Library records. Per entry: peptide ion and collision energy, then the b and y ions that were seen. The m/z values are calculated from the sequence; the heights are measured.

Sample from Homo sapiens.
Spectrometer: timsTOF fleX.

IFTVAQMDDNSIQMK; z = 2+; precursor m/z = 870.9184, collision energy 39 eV
1135.509(32) (b10)
1081.465(27) (y9)
1021.466(13) (b9)
950.425(100) (y8)
906.439(36) (b8)
835.398(40) (y7)
791.412(27) (b7)

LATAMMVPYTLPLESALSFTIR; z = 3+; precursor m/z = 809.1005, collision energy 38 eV
1233.684(52) (y11)
1192.610(66) (b11)
1156.605(28) (y21²⁺)
1136.631(11) (y10)
1079.526(68) (b10)
1070.563(22) (y19²⁺)
1023.547(76) (y9)
978.479(58) (b9)
904.004(35) (y16²⁺)
894.504(100) (y8)
854.469(59) (y15²⁺)
815.415(47) (b8)
807.472(26) (y7)
718.363(25) (b7)

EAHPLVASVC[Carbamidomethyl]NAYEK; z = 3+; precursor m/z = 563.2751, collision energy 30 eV
1064.519(56) (b10)
1041.467(63) (y9)
970.430(96) (y8)
904.489(70) (b9)
883.398(100) (y7)
784.329(82) (y6)
771.356(53) (b14²⁺)
647.351(86) (b6)

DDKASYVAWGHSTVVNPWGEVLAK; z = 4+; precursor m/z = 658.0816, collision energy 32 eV
1112.610(56) (y10)
1036.473(100) (b9)
1013.541(77) (y9)
899.499(82) (y8)
547.251(18) (b10²⁺)

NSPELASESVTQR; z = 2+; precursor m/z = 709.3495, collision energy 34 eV
1119.564(47) (y10)
990.521(44) (y9)
877.437(18) (y8)
806.400(55) (y7)
699.331(100) (b7)

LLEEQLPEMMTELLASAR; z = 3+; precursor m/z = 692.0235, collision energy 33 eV
1315.627(29) (b11)
1083.539(53) (b9)
991.524(49) (y9)
952.499(100) (b8)
860.484(69) (y8)
823.456(47) (b7)
759.436(71) (y7)
626.307(62) (y11²⁺)

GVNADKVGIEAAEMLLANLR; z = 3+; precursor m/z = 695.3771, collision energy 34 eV
1343.735(57) (y12)
1254.632(33) (b13)
1125.590(19) (b12)
1101.609(100) (y10)
1054.553(52) (b11)
1030.571(38) (y9)
983.516(84) (b10)
959.534(76) (y8)
907.496(70) (y17²⁺)
871.977(38) (y16²⁺)
854.473(73) (b9)
830.492(62) (y7)
473.283(17) (y4)

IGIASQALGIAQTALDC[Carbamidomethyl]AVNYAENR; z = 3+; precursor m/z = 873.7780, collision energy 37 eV
1295.732(8) (b14)
1224.695(32) (b13)
1211.511(38) (y10)
1168.569(40) (y22²⁺)
1133.050(15) (y21²⁺)
1123.647(39) (b12)
1096.484(35) (y9)
1089.534(55) (y20²⁺)
1025.505(20) (y19²⁺)
995.588(76) (b11)
989.986(36) (y18²⁺)
936.453(100) (y8)
933.444(24) (y17²⁺)
924.551(73) (b10)
865.416(28) (y7)
748.844(30) (y13²⁺)
698.320(7) (y12²⁺)
570.325(30) (b6)

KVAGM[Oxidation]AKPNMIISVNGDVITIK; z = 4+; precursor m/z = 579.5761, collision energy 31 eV
1045.589(92) (y10)
1044.533(19) (b10)
1028.550(44) (b20²⁺)
980.534(56) (y18²⁺)
958.557(50) (y9)
871.950(100) (b17²⁺)
859.488(46) (y8)
457.250(58) (b9²⁺)

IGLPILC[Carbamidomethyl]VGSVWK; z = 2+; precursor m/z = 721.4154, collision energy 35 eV
1158.634(46) (y10)
1061.581(50) (y9)
948.497(65) (y8)
923.538(21) (b9)
835.413(100) (y7)

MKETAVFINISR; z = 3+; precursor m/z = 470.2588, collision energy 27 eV
1034.534(52) (b9)
920.491(18) (b8)
919.536(100) (y8)
848.499(18) (y7)
807.407(69) (b7)
749.430(42) (y6)
660.339(81) (b6)
561.270(53) (b5)
489.278(24) (y4)

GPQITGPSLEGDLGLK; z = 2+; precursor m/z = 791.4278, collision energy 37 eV
1152.553(67) (b12)
1085.584(100) (y11)
1037.526(19) (b11)
1028.562(73) (y10)
980.505(14) (b10)
931.509(74) (y9)
851.462(85) (b9)